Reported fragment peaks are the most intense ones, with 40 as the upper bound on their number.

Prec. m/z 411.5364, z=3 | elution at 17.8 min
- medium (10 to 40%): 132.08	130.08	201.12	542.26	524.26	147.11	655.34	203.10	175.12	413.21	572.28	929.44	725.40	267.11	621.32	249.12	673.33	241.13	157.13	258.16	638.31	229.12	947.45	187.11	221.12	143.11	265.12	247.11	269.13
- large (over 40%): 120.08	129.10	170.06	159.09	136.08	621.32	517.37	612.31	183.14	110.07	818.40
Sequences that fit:
1. WVEYLEHEK (0.99)
Modified residues: none
Backbone bonds with an ion: 6 of 8
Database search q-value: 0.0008
What each peak is:
mz,ion
110.07,Imm-H
136.08,Imm-Y
147.11,y1
159.09,Imm-W
258.16,a2
413.21,y3
542.26,y4
638.31,y5-NH3
655.34,y5
818.40,y6
929.44,y7-H2O
947.45,y7

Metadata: Cleavage enzyme: trypsin.